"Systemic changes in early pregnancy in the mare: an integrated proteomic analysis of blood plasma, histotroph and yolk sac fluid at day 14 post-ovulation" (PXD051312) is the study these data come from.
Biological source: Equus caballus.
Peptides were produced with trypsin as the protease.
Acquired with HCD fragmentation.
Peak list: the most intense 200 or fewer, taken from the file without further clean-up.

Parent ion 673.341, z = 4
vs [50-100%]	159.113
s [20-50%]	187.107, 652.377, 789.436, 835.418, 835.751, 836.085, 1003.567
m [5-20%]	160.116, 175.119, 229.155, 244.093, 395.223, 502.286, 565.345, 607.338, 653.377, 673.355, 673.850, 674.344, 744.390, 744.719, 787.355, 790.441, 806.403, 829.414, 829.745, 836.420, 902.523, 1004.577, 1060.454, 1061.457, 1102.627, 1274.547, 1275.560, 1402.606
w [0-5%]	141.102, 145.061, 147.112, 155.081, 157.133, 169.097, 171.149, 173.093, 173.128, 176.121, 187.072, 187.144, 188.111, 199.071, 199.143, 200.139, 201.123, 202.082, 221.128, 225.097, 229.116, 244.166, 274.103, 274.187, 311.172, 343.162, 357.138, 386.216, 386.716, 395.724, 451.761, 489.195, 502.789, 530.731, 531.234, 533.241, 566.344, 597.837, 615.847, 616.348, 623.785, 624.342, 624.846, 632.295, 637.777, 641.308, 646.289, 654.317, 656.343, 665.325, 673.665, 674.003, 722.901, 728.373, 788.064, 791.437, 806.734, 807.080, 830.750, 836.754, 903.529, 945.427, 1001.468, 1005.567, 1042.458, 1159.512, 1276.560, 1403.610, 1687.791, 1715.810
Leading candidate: SVSGESGERLEDVDQVTLHSYKVR (almost certain, 99%)
Matched intensity: 69% | Backbone bonds with an ion: 12 of 23 | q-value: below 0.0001 | Precursor neutral mass: 2689.335 Da
Ions assigned: y1 = 175.119 | y2 = 274.187 | y4 = 565.345 | y5 = 652.377 | y6 = 789.436 | y6 2+ = 395.223 | y7 = 902.523 | y7 2+ = 451.761 | y8 = 1003.567 | y8 2+ = 502.286 | y9 = 1102.627 | y10 2+ = 615.847 | y12 2+ = 722.901 | y19 3+ = 744.390 | y22 3+ = 835.418 | b2 = 187.107 | b12 2+ = 623.785 | b16 = 1687.791 | b22 3+ = 806.403 | y6-H2O 2+ = 386.216 | y10-NH3 2+ = 607.338 | b2-H2O = 169.097 | a2 = 159.113 | internal SG = 145.061 | internal VT-CO = 173.128 | internal GE = 187.072 | internal VT = 201.123 | internal HS = 225.097 | internal DQ = 244.093 | internal SGE = 274.103 | internal VDQ = 343.162 | a2 isotope = 160.116 | y1 isotope = 176.121 | b2 isotope = 188.111 | y6-H2O 2+ isotope = 386.716 | y6 2+ isotope = 395.724 | y8 2+ isotope = 502.789 | y4 isotope = 566.344 | y10 2+ isotope = 616.348 | y5 isotope = 653.377 | y19 3+ isotope = 744.719 | y6 isotope = 790.441 | y6 2nd isotope = 791.437 | b22 3+ isotope = 806.734 | y22 3+ isotope = 835.751 | y22 3+ 2nd isotope = 836.085 | y22 3+ 3rd isotope = 836.420 | y7 isotope = 903.529 | y8 isotope = 1004.577